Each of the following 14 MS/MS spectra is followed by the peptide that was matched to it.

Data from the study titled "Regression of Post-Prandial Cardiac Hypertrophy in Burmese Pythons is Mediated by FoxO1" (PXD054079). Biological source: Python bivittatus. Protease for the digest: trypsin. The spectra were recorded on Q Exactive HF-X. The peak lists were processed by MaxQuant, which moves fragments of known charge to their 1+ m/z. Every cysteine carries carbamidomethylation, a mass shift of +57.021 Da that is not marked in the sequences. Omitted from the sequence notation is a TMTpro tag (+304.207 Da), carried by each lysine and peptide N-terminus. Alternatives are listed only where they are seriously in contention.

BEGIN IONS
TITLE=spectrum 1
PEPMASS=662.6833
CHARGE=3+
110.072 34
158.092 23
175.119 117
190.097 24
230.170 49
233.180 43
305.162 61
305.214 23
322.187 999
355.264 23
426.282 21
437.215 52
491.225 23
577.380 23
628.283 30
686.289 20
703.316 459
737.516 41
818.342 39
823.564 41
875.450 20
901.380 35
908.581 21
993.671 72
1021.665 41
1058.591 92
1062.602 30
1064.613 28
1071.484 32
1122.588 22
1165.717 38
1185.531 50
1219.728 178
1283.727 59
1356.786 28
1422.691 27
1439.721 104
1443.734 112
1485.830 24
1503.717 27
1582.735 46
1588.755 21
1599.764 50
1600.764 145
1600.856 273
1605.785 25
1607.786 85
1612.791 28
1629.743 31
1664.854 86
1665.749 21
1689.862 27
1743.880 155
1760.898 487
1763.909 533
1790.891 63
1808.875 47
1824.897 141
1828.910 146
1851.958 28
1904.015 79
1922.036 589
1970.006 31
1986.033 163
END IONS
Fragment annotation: y1 +R 175.119, y2 +F 322.187, y3 +D 437.215, y5 +HE 703.316, y6 +D 818.342, b1 +K 737.516, b2 2+ +N 426.282, b3 +G 908.581, b4 +L 1021.665, b6 +M(ox)D 1283.727, b9 +HED 1664.854, y1-NH3 158.092, y2-NH3 305.162, y5-NH3 686.289, y7-CH4SO 901.380, y9-CH4SO 1071.484, y10-CH4SO 1185.531, b6-CH4SO 1219.728, b7-CH4SO 1356.786, b8-CH4SO 1485.830, b9-CH4SO 1600.856, a2 823.564, a4 993.671, p 1986.033, immonium H 110.072, whole tag 305.214
Top candidate: KNGLM(ox)DHEDFR (99%)

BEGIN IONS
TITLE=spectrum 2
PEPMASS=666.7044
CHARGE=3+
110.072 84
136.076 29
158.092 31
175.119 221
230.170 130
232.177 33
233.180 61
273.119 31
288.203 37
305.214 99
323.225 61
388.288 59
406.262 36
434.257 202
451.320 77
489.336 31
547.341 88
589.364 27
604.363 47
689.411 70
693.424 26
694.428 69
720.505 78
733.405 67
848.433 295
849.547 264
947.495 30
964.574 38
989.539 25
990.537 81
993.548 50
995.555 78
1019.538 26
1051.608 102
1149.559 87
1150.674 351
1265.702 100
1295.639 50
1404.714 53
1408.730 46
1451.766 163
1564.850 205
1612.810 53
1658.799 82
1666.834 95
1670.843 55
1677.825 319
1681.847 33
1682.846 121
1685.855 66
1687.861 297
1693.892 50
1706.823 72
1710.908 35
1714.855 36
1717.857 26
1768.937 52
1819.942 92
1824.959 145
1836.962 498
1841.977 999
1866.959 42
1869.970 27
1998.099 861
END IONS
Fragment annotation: y1 +R 175.119, y2 +L 288.203, y3 +K 720.505, y4 +E 849.547, y5 +D 964.574, y6 +S 1051.608, y7 +V 1150.674, y8 +D 1265.702, y10 +GE 1451.766, y11 +L 1564.850, b1 +E 434.257, b2 +L 547.341, b3 +G 604.363, b4 +E 733.405, b5 +D 848.433, b6 +V 947.495, b8 +SD 1149.559, b10 +EK 1710.908, y1-NH3 158.092, b10-NH3 1693.892, a1 406.262, p 1998.099, whole tag 305.214
Top candidate: ELGEDVSDEKLR (99%)

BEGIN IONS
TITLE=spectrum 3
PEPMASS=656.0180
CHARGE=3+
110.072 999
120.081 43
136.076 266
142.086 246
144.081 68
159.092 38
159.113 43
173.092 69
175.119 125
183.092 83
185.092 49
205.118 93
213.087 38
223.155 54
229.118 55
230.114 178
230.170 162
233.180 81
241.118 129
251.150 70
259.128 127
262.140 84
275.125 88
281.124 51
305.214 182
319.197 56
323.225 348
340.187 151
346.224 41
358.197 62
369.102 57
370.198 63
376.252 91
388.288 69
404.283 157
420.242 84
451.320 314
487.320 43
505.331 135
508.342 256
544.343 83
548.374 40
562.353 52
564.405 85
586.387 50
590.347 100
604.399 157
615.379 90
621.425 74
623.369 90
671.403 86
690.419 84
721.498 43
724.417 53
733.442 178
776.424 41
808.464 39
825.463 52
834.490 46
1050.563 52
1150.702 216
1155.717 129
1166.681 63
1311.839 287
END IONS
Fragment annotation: y1 +R 175.119, y9 1050.563, b1 +A 376.252, b3 +PA 544.343, b4 +A 615.379, immonium Y 136.076, whole tag 305.214
Top candidate: APAAM(ox)GPYSQAVLVDR (90%)

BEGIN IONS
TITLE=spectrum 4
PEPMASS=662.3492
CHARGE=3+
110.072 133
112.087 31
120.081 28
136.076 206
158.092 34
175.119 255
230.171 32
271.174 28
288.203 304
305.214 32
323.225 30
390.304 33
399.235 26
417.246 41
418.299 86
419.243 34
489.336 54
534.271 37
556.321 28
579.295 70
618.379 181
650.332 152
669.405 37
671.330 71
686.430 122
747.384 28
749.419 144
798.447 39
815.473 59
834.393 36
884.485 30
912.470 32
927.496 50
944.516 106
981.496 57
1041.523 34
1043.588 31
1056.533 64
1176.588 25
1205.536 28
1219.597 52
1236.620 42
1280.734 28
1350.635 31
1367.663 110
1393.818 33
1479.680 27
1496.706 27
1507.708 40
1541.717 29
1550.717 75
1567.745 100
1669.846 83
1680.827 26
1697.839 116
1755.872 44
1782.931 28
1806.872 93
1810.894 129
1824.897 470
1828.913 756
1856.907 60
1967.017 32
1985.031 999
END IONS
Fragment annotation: y1 +R 175.119, y2 +L 288.203, y3 +E 417.246, y5 +LR 686.430, y6 +E 815.473, y7 +E 944.516, y9 +YE 1236.620, y10 +M 1367.663, y11 +E 1496.706, y12 +A 1567.745, b1 +I 418.299, b2 +A 489.336, b3 +E 618.379, b4 +M 749.419, b6 +YE 1041.523, b11 1697.839, y1-NH3 158.092, y2-NH3 271.174, y3-H2O 399.235, y4-NH3 556.321, y5-NH3 669.405, y6-NH3 798.447, y7-NH3 927.496, y8-NH3 1056.533, y9-NH3 1219.597, y10-NH3 1350.635, y11-NH3 1479.680, y12-NH3 1550.717, a1 390.304, a11 1669.846, p 1985.031, immonium R-NH3 112.087, immonium Y 136.076, whole tag 305.214
Top candidate: IAEMYEEELRELR (99%)

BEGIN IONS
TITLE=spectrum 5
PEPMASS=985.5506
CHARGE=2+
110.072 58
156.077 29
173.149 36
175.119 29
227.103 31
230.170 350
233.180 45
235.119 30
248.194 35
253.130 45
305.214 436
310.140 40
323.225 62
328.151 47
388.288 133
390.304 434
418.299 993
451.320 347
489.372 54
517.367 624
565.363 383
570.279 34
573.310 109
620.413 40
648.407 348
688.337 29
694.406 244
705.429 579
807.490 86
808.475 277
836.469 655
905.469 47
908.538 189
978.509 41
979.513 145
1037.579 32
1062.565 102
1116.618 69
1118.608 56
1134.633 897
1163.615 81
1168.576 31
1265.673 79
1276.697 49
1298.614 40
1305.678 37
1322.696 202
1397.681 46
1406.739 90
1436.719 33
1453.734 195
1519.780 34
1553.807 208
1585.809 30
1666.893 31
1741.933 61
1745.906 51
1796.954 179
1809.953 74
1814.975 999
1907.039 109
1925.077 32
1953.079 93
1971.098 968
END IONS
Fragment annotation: y1 +K 451.320, y2 +N 565.363, y3 +E 694.406, y4 +L 807.490, y5 +T 908.538, y6 +E 1037.579, y7 +P 1134.633, y8 +M 1265.673, y9 +G 1322.696, y10 +M 1453.734, b1 +I 418.299, b2 +V 517.367, b3 +M 648.407, b4 +G 705.429, b5 +M 836.469, b7 +PE 1062.565, b8 +T 1163.615, b9 +L 1276.697, b11 +EN 1519.780, y7-H2O 1116.618, y9-NH3 1305.678, y10-NH3 1436.719, a1 390.304, a2 489.372, a3 620.413, a5 808.475, internal PE 227.103, internal PET-H2O 310.140, internal PET 328.151, internal PETLE 570.279, whole tag 305.214
Top candidate: IVMGMPETLENK (99%)

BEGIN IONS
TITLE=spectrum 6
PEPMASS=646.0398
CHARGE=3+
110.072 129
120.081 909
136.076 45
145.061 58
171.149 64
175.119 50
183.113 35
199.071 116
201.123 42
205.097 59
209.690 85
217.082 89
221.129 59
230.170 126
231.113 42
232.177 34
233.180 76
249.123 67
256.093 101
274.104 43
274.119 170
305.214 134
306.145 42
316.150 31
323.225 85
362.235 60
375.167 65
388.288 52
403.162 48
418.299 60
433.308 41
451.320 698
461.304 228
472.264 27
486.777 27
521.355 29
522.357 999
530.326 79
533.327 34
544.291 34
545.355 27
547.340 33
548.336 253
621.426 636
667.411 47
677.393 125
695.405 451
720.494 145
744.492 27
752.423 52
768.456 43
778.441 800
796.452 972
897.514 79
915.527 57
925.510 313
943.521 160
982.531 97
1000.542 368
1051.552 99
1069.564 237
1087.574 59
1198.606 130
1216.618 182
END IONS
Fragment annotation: y1 +K 451.320, y2 +A 522.357, y3 +V 621.426, y4 +V 720.494, b1 +G 362.235, b2 +V 461.304, b3 +S 548.336, b4 +F 695.405, b5 +T 796.452, b6 +F 943.521, b7 +G 1000.542, b8 +S 1087.574, b9 +E 1216.618, b3-H2O 530.326, b4-H2O 677.393, b5-H2O 778.441, b6-H2O 925.510, b7-H2O 982.531, b8-H2O 1069.564, b9-H2O 1198.606, a2 433.308, a4 667.411, a5 768.456, a6 915.527, internal GS 145.061, internal SE-H2O 199.071, internal FG 205.097, internal SE 217.082, internal FT-CO 221.129, internal FT-H2O 231.113, internal FT 249.123, internal GSE-H2O 256.093, internal GSE 274.104, internal TFG 306.145, internal SEV 316.150, immonium F 120.081, whole tag 305.214
Top candidate: GVSFTFGSEVVAK (99%)

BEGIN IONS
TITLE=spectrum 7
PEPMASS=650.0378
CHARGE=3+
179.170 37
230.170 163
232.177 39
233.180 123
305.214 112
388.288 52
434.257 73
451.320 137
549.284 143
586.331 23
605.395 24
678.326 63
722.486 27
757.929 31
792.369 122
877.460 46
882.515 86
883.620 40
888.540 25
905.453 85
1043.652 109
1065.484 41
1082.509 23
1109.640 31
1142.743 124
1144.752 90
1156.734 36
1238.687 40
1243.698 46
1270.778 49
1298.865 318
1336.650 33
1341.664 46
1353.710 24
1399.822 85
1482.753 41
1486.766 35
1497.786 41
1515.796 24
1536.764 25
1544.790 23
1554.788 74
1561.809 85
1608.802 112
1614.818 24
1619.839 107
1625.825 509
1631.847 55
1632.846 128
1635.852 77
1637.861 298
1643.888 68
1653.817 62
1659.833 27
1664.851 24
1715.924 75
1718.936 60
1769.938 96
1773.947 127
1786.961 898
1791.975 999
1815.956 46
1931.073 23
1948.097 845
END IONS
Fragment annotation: y1 +K 451.320, y2 +K 883.620, y3 +C 1043.652, y4 +I 1156.734, y5 +N 1270.778, y6 +E 1399.822, y7 2+ +D 757.929, b1 +E 434.257, b2 +D 549.284, b3 +E 678.326, b4 +N 792.369, b5 +I 905.453, b6 +C 1065.484, b7 +K 1497.786, a5 877.460, p 1948.097, whole tag 305.214
Top candidate: EDENICKK (90%)

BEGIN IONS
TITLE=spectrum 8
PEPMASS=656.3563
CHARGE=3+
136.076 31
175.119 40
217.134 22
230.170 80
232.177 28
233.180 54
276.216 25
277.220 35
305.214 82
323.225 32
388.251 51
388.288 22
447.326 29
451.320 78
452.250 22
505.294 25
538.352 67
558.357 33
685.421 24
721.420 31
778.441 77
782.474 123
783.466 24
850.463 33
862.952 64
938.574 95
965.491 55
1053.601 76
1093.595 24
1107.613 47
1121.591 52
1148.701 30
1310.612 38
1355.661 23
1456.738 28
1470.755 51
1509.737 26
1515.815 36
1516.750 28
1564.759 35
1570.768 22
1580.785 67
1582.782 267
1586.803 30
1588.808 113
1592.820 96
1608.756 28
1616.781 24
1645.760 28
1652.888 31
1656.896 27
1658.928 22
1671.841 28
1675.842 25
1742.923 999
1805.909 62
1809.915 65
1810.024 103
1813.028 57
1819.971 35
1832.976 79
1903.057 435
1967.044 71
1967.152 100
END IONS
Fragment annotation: y1 +K 451.320, y2 +S 538.352, y3 +F 685.421, y4 +P 782.474, y5 +R 938.574, y6 +D 1053.601, y10 1515.815, b1 +M(ox) 452.250, b10 1516.750, b3-CH4SO 558.357, b4-CH4SO 721.420, b5-CH4SO 850.463, b6-CH4SO 965.491, b7-CH4SO 1121.591, p 1967.044, immonium Y 136.076, whole tag 305.214
Top candidate: M(ox)LGYEDRPFSK (90%)

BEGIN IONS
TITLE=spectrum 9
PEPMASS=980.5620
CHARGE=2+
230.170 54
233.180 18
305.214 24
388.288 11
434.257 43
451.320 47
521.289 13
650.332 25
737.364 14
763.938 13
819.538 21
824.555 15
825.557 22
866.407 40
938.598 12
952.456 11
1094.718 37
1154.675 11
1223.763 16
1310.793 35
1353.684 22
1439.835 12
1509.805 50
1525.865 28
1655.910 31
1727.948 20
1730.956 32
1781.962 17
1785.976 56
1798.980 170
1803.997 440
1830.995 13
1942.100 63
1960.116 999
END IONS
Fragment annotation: y1 +K 451.320, y4 +NPK 1094.718, y5 +E 1223.763, y6 +S 1310.793, y7 +E 1439.835, y8 2+ +S 763.938, b1 +E 434.257, b2 +S 521.289, b3 +E 650.332, b4 +S 737.364, b5 +E 866.407, b8 +NPK 1509.805, p 1960.116, whole tag 305.214
Top candidate: ESESENPKK (90%)

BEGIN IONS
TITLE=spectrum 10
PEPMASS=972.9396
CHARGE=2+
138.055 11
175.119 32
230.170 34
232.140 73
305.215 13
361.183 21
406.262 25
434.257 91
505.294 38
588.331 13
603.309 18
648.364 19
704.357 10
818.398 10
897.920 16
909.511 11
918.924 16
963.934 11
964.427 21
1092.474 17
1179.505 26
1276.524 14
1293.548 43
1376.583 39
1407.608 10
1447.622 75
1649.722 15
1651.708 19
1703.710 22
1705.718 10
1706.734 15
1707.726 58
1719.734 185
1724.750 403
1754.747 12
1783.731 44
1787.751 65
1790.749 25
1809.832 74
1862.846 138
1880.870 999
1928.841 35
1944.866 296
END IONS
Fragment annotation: y1 +R 175.119, y2 +G 232.140, y3 +E 361.183, y5 +EI 603.309, y6 +T 704.357, y7 +N 818.398, y9 +CN 1092.474, y10 +S 1179.505, y11 +N 1293.548, b1 +E 434.257, b2 +A 505.294, y11-NH3 1276.524, y12-CH4SO 1376.583, y13-CH4SO 1447.622, b3-CH4SO 588.331, b10-CH4SO 1407.608, a1 406.262, p-H2O 2+ 963.934, p-NH3 2+ 964.427, p 1944.866, whole tag 305.215
Top candidate: EAM(ox)NSCNNTEIEGR (90%)

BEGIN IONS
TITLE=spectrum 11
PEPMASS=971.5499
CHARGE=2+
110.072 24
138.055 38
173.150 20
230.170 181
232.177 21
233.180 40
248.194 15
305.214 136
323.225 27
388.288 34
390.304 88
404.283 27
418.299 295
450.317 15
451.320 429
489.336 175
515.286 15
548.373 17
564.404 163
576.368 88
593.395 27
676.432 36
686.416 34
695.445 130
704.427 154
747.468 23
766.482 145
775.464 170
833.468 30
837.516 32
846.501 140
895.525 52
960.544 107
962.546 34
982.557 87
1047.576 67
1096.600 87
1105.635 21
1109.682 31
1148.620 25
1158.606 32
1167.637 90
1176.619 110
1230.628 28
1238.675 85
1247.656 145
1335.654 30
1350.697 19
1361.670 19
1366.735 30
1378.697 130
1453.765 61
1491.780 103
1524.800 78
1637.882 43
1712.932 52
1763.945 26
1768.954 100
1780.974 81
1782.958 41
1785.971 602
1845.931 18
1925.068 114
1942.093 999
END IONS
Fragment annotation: y1 +K 451.320, y2 +I 564.404, y3 +M 695.445, y4 +A 766.482, y5 +E 895.525, y6 +S 982.557, y7 +N 1096.600, y8 +A 1167.637, y9 +A 1238.675, y10 +Q 1366.735, y11 +S 1453.765, y12 +A 1524.800, b1 +L 418.299, b2 +A 489.336, b3 +S 576.368, b4 +Q 704.427, b5 +A 775.464, b6 +A 846.501, b7 +N 960.544, b8 +S 1047.576, b9 +E 1176.619, b10 +A 1247.656, b11 +M 1378.697, b12 +I 1491.780, b4-H2O 686.416, b9-H2O 1158.606, b10-NH3 1230.628, b11-NH3 1361.670, a1 390.304, a3 548.373, a4 676.432, a5 747.468, a9 1148.620, a11 1350.697, p-H2O 2+ 962.546, p 1942.093, whole tag 305.214
Top candidate: LASQAANSEAMIK (99%)

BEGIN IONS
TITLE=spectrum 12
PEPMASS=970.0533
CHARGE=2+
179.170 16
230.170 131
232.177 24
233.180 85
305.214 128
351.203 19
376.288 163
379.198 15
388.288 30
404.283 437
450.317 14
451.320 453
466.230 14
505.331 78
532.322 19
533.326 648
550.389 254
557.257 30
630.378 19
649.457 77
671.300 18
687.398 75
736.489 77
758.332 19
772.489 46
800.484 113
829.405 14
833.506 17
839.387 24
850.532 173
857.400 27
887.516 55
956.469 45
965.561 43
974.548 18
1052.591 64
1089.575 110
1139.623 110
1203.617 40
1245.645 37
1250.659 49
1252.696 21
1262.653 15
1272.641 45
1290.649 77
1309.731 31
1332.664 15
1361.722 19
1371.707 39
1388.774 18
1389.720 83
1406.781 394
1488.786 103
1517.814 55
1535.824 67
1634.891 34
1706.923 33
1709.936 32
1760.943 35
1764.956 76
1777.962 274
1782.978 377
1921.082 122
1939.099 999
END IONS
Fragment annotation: y1 +K 451.320, y2 +V 550.389, y3 +V 649.457, y4 +S 736.489, y5 +N 850.532, y6 +D 965.561, y7 +S 1052.591, y8 +S 1139.623, y9 +L 1252.696, y10 +G 1309.731, y11 +P 1406.781, y12 +E 1535.824, b1 +V 404.283, b2 +E 533.326, b3 +P 630.378, b4 +G 687.398, b5 +L 800.484, b6 +S 887.516, b7 +S 974.548, b8 +D 1089.575, b9 +N 1203.617, b10 +S 1290.649, b11 +V 1389.720, b12 +V 1488.786, y5-NH3 833.506, y11-H2O 1388.774, y12-H2O 1517.814, b10-H2O 1272.641, b11-H2O 1371.707, a1 376.288, a2 505.331, a5 772.489, a10 1262.653, a11 1361.722, p 1939.099, internal PGLSSD 557.257, whole tag 305.214
Top candidate: VEPGLSSDNSVVK (99%)

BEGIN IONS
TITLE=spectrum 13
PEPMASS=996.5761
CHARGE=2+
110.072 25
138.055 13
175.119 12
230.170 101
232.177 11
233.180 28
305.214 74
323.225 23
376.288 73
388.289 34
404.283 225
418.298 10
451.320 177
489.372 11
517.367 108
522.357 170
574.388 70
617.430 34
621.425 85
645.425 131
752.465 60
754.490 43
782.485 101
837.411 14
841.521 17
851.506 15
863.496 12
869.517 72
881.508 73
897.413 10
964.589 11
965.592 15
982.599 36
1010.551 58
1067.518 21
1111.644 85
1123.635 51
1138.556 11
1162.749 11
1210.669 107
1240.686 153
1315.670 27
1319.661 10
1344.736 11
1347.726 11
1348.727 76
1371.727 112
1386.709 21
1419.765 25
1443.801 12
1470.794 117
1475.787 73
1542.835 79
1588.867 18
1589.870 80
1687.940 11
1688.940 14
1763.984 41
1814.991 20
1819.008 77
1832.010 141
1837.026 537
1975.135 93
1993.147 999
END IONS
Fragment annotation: y1 +K 451.320, y2 +A 522.357, y3 +V 621.425, y4 +M 752.465, y5 +E 881.508, y6 +E 1010.551, y7 +L 1123.635, y8 +S 1210.669, y9 +H 1347.726, y11 +GA 1475.787, y12 +I 1588.867, b1 +V 404.283, b2 +I 517.367, b3 +G 574.388, b4 +A 645.425, b5 +H 782.485, b6 +S 869.517, b7 +L 982.599, b8 +E 1111.644, b9 +E 1240.686, b10 +M 1371.727, b11 +V 1470.794, y5-H2O 863.496, b6-H2O 851.506, b7-H2O 964.589, a1 376.288, a2 489.372, a4 617.430, a5 754.490, a6 841.521, immonium H 110.072, whole tag 305.214
Top candidate: VIGAHSLEEMVAK (99%)

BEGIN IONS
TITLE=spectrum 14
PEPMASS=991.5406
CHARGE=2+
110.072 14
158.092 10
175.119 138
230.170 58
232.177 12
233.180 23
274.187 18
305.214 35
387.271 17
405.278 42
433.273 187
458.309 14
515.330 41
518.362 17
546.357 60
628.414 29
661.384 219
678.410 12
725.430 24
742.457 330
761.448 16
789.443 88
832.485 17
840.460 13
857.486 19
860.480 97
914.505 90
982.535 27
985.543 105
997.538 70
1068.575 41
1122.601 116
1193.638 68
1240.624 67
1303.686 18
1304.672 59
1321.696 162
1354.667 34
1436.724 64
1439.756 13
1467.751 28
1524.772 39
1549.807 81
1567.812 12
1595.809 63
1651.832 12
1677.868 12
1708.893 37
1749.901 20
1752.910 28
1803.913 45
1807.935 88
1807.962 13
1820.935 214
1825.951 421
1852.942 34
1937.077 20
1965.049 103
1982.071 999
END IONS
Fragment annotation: y1 +R 175.119, y2 +V 274.187, y3 +L 387.271, y4 +A 458.309, y5 +G 515.330, y6 +L 628.414, y7 +N 742.457, y8 +D 857.486, y9 +G 914.505, y10 +A 985.543, y11 +H 1122.601, y12 +A 1193.638, y13 +Q 1321.696, y14 +D 1436.724, y15 +L 1549.807, b1 +Q 433.273, b2 +L 546.357, b3 +D 661.384, b4 +Q 789.443, b5 +A 860.480, b6 +H 997.538, b7 +A 1068.575, b9 +GD 1240.624, b10 +N 1354.667, b11 +L 1467.751, b12 +G 1524.772, b13 +A 1595.809, b14 +L 1708.893, b15 +V 1807.962, y1-NH3 158.092, y7-NH3 725.430, y8-NH3 840.460, y13-H2O 1303.686, y13-NH3 1304.672, a1 405.278, a2 518.362, a4 761.448, a5 832.485, a11 1439.756, a13 1567.812, p-H2O 2+ 982.535, p 1982.071, immonium H 110.072, whole tag 305.214
Top candidate: QLDQAHAGDNLGALVR (99%)